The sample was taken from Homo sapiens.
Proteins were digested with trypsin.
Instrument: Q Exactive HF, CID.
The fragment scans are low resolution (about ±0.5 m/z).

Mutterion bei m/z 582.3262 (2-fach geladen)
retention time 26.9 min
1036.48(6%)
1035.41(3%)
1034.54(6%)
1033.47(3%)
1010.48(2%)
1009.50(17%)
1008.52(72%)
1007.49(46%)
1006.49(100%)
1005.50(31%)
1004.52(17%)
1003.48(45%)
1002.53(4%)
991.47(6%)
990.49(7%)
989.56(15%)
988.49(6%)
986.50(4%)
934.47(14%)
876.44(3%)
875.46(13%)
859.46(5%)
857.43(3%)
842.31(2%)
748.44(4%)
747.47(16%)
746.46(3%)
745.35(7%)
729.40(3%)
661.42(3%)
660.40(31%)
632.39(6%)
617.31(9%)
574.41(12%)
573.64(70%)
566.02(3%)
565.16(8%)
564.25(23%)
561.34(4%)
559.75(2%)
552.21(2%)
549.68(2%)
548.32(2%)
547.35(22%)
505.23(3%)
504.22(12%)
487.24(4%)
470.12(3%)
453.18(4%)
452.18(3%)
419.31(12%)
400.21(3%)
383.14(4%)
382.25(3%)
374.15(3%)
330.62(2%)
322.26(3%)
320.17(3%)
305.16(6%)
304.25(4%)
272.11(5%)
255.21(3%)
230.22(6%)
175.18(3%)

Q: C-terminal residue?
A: That is arginine (R).

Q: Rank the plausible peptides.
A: (tmtpro)-NQLSQNR (0.99)

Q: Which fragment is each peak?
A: [(175.18, "y1"), (272.11, "y2-NH3"), (400.21, "y3-NH3"), (419.31, "b1"), (487.24, "y4-NH3"), (504.22, "y4"), (505.23, "y4 iso1"), (547.35, "b2"), (548.32, "b2 iso1"), (573.64, "precursor-H2O(2+)"), (617.31, "y5"), (632.39, "a3"), (660.40, "b3"), (661.42, "b3 iso1"), (729.40, "b4-H2O"), (745.35, "y6"), (746.46, "y6 iso1"), (747.47, "b4"), (748.44, "b4 iso1"), (857.43, "b5-H2O"), (875.46, "b5"), (876.44, "b5 iso1"), (989.56, "b6"), (990.49, "b6 iso1")]